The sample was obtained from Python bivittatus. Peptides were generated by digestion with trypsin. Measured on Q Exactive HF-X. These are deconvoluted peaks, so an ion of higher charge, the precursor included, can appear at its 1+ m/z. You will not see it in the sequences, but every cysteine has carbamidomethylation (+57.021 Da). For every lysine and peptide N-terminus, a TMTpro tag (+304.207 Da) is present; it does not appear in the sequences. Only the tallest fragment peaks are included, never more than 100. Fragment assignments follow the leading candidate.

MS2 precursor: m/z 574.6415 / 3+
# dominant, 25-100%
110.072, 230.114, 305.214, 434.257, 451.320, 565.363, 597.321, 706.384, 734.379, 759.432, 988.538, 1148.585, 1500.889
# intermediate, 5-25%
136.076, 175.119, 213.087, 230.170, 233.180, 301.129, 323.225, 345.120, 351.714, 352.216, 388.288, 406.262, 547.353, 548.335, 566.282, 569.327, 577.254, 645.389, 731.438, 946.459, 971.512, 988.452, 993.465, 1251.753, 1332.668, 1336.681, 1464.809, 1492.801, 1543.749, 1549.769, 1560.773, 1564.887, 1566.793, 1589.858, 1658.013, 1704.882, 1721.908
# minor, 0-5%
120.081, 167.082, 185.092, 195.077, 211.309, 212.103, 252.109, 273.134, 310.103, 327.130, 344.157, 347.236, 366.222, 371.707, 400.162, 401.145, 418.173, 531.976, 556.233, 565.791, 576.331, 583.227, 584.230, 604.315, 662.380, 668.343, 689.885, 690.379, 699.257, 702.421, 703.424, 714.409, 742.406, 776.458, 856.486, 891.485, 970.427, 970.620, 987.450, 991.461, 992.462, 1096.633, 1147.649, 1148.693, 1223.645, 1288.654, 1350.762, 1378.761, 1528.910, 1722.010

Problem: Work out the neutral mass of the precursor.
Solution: That works out to 1720.903 Da: (m/z − 1.00728) × 3.

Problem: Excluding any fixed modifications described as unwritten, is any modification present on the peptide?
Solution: No modifications to list.

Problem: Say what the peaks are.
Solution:
y2 +PN	230.11
y3 +N	344.16
y4 +K	776.46
y5 +D	891.49
y6 +P	988.54
y8 +YH	1288.65
b1 +E	434.26
b2 +Y	597.32
b3 +H	734.38
b5 +PD	946.46
b6 +K	1378.76
b6^2	689.89
b7 +N	1492.80
b8 +P	1589.86
y2-H2O	212.10
y2-NH3	213.09
y3-NH3	327.13
y4-NH3	759.43
y6-NH3	971.51
a1	406.26
a2	569.33
a3	706.38
a6	1350.76
a7	1464.81
prec	1721.91
int(YH-CO)	273.13
int(YH)	301.13
int(KN)	547.35
int(DK)	548.34
int(PDK)	645.39
int(DKN)	662.38
int(PDKNP)	856.49
imm. H	110.07
imm. Y	136.08
intact tag	305.21

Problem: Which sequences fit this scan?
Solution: EYHPDKNPN
P(correct): 0.99

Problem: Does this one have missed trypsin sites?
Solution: Yes, 1: after K6.

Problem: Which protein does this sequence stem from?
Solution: DnaJ homolog subfamily A member 2 (DNAJA2, A0A9F2WKC7), residues 34 to 42.

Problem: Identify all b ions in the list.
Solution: b1, b2, b3, b5, b6, b7 and b8.